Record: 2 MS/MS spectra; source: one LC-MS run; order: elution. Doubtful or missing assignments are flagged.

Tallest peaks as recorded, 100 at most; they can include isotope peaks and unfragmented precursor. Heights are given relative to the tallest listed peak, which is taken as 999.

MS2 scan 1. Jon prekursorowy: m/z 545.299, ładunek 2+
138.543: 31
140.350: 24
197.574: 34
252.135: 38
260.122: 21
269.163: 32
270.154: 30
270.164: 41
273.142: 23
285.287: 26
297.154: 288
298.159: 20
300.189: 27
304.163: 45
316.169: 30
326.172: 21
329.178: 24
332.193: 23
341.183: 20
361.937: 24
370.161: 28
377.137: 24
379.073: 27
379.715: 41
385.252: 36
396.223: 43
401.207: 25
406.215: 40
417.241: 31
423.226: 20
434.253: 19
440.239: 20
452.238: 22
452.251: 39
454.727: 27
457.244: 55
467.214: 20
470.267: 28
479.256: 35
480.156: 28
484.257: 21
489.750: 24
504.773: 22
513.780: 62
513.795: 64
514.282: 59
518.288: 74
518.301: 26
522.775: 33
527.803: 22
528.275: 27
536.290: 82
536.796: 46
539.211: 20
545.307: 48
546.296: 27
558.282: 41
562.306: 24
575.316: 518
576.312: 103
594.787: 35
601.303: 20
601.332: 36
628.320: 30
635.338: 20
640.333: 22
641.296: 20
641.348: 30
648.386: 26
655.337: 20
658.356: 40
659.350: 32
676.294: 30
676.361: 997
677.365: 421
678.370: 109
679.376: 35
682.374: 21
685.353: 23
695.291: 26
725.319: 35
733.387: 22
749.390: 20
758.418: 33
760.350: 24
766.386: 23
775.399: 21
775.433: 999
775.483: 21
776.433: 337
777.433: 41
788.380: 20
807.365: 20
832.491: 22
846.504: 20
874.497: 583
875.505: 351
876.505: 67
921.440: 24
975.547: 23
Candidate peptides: no reliable match

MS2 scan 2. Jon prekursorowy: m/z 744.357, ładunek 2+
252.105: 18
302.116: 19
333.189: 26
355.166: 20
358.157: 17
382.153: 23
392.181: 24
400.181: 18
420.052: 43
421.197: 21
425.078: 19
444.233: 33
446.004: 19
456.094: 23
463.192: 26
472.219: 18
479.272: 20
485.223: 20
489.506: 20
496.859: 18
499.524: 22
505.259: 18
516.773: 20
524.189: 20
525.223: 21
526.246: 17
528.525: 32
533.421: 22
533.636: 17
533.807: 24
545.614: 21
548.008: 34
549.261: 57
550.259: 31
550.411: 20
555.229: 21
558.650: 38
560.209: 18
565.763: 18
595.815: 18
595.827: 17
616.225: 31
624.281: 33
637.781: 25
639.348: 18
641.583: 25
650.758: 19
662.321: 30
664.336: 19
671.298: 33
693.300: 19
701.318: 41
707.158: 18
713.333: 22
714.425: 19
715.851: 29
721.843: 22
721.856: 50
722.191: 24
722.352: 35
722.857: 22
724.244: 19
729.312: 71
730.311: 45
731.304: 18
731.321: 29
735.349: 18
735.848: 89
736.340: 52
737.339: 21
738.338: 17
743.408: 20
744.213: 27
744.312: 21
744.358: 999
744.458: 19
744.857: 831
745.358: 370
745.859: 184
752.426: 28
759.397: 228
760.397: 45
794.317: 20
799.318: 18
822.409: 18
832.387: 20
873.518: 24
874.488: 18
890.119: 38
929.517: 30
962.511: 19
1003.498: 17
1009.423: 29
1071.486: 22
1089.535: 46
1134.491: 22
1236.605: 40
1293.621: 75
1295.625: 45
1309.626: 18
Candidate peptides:
1. [Carbamidomethyl]-HGFC[Carbamidomethyl]GIPITDTGR - 0.75
2. H[Carbamidomethyl]GFC[Carbamidomethyl]GIPITDTGR - 0.15
Localization is not certain.
Species: Homo sapiens
Peak labels, assuming the first:
mz,ion
744.358,precursor++
744.857,precursor++ isotope
745.358,precursor++ 2nd isotope
759.397,y7
745.859,precursor++ 3rd isotope
735.848,precursor-NH3++
1293.621,y12
729.312,b6
549.261,y5
1089.535,y10
730.311,b6 isotope
760.397,y7 isotope
701.318,a6
1236.605,y11
616.225,b5
550.259,y5 isotope
929.517,y9
731.321,b6 2nd isotope
333.189,y3
252.105,b2
735.349,precursor-H2O++

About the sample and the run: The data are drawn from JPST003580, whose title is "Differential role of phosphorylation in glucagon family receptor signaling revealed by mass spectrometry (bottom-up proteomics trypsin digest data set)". The sample was taken from Homo sapiens. Recorded for this sample: strain: FreeStyle 293-F; material: cells; treatment: GIP (1-42); dose: 1 µM; time: 10 min. The digesting enzyme was trypsin.